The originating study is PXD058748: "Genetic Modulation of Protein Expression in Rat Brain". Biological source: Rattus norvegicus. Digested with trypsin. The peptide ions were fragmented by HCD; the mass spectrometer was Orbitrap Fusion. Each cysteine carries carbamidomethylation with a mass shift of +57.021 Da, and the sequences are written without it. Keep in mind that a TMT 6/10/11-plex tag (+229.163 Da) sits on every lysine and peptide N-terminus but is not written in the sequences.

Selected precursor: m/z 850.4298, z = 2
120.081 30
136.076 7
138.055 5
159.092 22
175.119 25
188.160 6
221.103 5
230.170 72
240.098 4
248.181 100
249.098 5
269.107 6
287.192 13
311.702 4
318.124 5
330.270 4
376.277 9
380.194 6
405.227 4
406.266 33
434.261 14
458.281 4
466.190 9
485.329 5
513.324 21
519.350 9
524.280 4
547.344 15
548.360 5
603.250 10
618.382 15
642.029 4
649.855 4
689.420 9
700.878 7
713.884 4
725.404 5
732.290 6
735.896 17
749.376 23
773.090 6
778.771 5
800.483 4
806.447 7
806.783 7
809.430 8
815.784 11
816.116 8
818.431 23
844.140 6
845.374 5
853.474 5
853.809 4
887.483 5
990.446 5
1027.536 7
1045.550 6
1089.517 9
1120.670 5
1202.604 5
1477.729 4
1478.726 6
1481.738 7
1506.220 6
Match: GFLAAM(+15.99)DSAWMVR
ID confidence: 0.99
Lower-ranked matches: nothing close
Mods: oxidation on M6
Molecular formula: C73[13C]4H119N18[15N]O20S2
Theoretical neutral mass: 1698.8425 Da
Matched intensity: 46%
Backbone bonds with an ion: 8 of 12
Labelled peaks:
120.081 30 immonium F
136.076 7 ?
138.055 5 ?
159.092 22 immonium W
175.119 25 y1
188.160 6 ?
221.103 5 ?
230.170 72 cleaved tag
240.098 4 ?
248.181 100 ?
249.098 5 ?
269.107 6 ?
287.192 13 b1
311.702 4 ?
318.124 5 ?
330.270 4 ?
376.277 9 ?
380.194 6 ?
405.227 4 y3
406.266 33 a2
434.261 14 b2
458.281 4 ?
466.190 9 ?
485.329 5 ?
513.324 21 ?
519.350 9 a3
524.280 4 ?
547.344 15 b3
548.360 5 ?
603.250 10 ?
618.382 15 b4
642.029 4 ?
649.855 4 ?
689.420 9 b5
700.878 7 ?
713.884 4 ?
725.404 5 ?
732.290 6 ?
735.896 17 ?
749.376 23 y6
773.090 6 ?
778.771 5 ?
800.483 4 ?
806.447 7 ?
806.783 7 ?
809.430 8 ?
815.784 11 ?
816.116 8 ?
818.431 23 prec-CH4SO++
844.140 6 ?
845.374 5 ?
853.474 5 ?
853.809 4 ?
887.483 5 b7-CH4SO
990.446 5 ?
1027.536 7 ?
1045.550 6 b9-CH4SO
1089.517 9 y10-CH4SO
1120.670 5 ?
1202.604 5 y11-CH4SO
1477.729 4 ?
1478.726 6 ?
1481.738 7 ?
1506.220 6 ?